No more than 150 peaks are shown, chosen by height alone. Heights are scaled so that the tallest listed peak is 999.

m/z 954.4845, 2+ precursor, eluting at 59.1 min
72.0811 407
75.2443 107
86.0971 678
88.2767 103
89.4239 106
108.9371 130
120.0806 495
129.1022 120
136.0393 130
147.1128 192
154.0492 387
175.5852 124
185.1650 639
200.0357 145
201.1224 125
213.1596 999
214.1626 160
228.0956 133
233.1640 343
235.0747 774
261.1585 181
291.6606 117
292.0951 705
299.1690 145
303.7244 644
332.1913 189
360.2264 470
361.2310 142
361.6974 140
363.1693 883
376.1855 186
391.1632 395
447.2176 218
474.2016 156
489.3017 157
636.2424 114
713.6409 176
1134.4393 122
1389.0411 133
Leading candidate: SM(ox)GVTVDGVDLTVEGTAIK, very likely, 90%
Precursor mass error: -0.7 ppm
Share of listed intensity explained: 40%
Protein: Large ribosomal subunit protein uL11 (rplK, A0A3F3H0T5)
Protein's organism: Fructobacillus tropaeoli
Residues the ladder does not order: S1-M2, T5-E14, G15-I18
Assigned peaks: 147.1128 -> y1 +K, 489.3017 -> y5, 235.0747 -> b2 +SM(ox), 292.0951 -> b3 +G, 391.1632 -> b4 +V, 129.1022 -> y1-H2O, 228.0956 -> b3-CH4SO, 474.2016 -> b5-H2O, 363.1693 -> a4, 72.0811 -> imm. V, 86.0971 -> imm. L/I

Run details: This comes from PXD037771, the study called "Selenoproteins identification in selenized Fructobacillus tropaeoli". The sample was sourced from Fructobacillus tropaeoli. The sample: strain: CRL 2034; material: cell-free extract; medium: MRSf; time: 24 h growth; extract: size-exclusion chromatography selenium peak fraction, trypsin digest. The proteins underwent trypsin digestion. Spectra were recorded on Q Exactive HF using HCD fragmentation.